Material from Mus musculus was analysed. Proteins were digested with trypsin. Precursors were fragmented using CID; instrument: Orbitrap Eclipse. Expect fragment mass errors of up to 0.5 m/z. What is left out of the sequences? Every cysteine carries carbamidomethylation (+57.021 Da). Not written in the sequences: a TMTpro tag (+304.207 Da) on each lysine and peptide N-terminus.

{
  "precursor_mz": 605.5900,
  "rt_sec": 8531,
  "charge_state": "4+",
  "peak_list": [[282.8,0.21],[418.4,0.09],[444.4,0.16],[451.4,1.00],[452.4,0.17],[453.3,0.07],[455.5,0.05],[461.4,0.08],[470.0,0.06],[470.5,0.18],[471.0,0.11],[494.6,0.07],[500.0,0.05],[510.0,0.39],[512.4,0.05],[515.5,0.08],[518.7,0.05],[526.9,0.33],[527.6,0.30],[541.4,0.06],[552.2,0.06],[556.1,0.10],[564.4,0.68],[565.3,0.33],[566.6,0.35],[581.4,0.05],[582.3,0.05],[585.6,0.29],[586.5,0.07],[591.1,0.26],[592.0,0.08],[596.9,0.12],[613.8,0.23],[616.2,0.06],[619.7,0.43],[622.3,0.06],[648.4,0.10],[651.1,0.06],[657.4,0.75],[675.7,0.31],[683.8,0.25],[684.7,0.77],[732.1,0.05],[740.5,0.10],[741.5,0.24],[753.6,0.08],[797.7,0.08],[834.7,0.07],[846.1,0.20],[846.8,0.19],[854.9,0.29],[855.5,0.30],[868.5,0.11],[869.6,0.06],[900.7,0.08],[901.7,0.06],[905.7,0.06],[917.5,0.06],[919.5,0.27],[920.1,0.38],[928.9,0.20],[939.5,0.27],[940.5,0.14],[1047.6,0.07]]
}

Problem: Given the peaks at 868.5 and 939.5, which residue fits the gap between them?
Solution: The step is 71.0; alanine (A) has residue mass 71.0 and matches it.

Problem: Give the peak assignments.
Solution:
451.4,y1 +K
564.4,y2 +I
282.8,y2++
471.0,y5++ +QTF
527.6,y6++ +L
619.7,y8++ +NA
684.7,y9++ +E
920.1,y14++
418.4,b1 +L
581.4,b2 +Y
753.6,b4 +GD
868.5,b5 +D
939.5,b6 +A
648.4,b9++ +LEN
683.8,b10++ +A
740.5,b11++ +L
854.9,b13++ +QT
928.9,b14++ +F
846.1,b13-H2O++
452.4,y1 iso1
565.3,y2 iso1
869.6,b5 iso1

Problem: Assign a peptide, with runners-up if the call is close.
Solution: LYGDDALENALQTFIK
Estimated probability: 99%

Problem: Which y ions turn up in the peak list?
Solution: y1, y2, y5, y6, y8, y9 and y14.

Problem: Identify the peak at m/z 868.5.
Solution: m/z: 868.5 | Ion: b5 | Description: the first 5 residues (LYGDD), charge 1+